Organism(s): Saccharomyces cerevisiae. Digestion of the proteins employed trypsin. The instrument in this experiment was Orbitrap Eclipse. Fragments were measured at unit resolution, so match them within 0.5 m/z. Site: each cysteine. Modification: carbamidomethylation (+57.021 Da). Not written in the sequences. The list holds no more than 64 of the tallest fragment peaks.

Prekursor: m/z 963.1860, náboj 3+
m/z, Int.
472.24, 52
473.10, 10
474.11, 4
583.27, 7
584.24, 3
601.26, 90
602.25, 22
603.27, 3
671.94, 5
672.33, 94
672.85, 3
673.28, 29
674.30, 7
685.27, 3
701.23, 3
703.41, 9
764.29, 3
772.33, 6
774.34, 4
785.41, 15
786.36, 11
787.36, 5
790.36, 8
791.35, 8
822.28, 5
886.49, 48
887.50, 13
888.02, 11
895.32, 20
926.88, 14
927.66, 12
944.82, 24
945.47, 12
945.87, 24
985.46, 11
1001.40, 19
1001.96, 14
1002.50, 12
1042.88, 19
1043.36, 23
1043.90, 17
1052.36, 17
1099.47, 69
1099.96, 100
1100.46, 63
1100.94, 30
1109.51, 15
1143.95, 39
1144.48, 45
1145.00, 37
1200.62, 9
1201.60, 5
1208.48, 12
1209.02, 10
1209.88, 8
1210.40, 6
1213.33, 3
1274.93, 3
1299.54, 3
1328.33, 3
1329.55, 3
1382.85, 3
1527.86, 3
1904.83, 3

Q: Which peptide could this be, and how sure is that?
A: IILESFSPLAEQAQDFLVTIAEPISR
Reliability: confident

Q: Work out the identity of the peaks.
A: {"472.24": "y4", "473.10": "y4 isotope", "583.27": "y5-H2O", "601.26": "y5", "602.25": "y5 isotope", "672.33": "y6", "685.27": "b6-H2O", "703.41": "b6", "764.29": "b14^2", "785.41": "y7", "790.36": "b7", "886.49": "y8", "895.32": "b16^2", "944.82": "y17^2", "985.46": "y9", "1001.96": "b18^2", "1052.36": "b19^2", "1099.47": "b20-H2O^2", "1144.48": "b21^2", "1200.62": "b11", "1201.60": "b11 isotope", "1208.48": "b22^2", "1210.40": "y22^2", "1274.93": "y23^2", "1527.86": "b14"}